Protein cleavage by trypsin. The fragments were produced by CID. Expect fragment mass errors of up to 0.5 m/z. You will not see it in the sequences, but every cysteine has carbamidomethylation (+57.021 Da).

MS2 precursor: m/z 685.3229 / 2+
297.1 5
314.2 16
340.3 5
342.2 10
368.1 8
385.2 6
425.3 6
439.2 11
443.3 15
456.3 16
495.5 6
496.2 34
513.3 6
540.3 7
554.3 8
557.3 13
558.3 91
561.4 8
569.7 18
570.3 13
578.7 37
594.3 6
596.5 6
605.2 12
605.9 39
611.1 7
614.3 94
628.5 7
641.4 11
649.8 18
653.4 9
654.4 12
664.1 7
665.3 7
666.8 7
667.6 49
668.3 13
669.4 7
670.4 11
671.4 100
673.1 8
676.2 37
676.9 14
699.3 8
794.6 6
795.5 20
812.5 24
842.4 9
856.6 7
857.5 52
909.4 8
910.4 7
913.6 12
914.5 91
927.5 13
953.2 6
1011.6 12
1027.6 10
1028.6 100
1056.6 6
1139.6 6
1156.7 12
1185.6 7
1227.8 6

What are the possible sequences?
AAAQNGWIDEER(+10.01)
Estimated probability: 99%
Not ruled out: none

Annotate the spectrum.
297.1 -> y2-NH3; 314.2 -> y2; 342.2 -> b4; 425.3 -> y3-H2O; 439.2 -> b5-NH3; 443.3 -> y3; 456.3 -> b5; 496.2 -> b6-NH3; 513.3 -> b6; 540.3 -> y4-H2O; 558.3 -> y4; 578.7 -> y9^2; 614.3 -> y10^2; 649.8 -> y11^2; 653.4 -> y5-H2O; 654.4 -> y5-NH3; 671.4 -> y5; 676.2 -> prec-H2O^2; 699.3 -> b7; 794.6 -> b8-H2O; 795.5 -> b8-NH3; 812.5 -> b8; 857.5 -> y6; 909.4 -> b9-H2O; 914.5 -> y7; 927.5 -> b9; 1028.6 -> y8; 1056.6 -> b10; 1139.6 -> y9-NH3; 1156.7 -> y9; 1185.6 -> b11

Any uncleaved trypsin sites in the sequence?
Zero missed sites.

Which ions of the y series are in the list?
y2, y3, y4, y5, y6, y7, y8, y9, y10 and y11.